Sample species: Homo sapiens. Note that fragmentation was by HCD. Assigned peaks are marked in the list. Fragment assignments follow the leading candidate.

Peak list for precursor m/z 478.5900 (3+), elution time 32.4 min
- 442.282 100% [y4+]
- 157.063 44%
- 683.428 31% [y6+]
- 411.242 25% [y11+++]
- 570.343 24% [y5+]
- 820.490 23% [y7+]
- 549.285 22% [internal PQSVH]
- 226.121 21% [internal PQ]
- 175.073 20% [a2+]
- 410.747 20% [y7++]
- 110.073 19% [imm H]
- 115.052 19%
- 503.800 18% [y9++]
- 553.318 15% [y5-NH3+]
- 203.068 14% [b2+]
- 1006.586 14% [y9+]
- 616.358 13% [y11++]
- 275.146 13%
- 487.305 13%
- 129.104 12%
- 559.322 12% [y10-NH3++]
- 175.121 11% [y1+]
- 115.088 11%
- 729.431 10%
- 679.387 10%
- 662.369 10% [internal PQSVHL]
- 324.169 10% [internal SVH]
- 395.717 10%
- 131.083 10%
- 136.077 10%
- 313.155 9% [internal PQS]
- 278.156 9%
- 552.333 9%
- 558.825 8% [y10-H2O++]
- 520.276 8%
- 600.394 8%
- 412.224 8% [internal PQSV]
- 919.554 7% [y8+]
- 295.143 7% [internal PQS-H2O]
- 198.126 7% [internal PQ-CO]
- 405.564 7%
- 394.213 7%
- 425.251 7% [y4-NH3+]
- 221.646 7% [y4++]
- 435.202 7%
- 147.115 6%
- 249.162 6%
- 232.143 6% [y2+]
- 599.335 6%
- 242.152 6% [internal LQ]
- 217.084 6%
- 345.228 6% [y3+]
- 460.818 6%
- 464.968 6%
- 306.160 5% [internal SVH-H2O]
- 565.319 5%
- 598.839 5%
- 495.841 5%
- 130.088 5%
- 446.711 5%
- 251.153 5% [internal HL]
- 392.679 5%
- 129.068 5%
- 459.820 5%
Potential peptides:
  SDPQSVHLQPLGR, 0.99
Mods: none; Formula: C61H100N20O20; Calculated monoisotopic mass: 1432.7423 Da; Precursor error: +4.1 ppm; Matched intensity: 64%; Bond coverage: 10 of 12; Taxon: Homo sapiens; Residues the ladder does not order: S1-D2, P3-Q4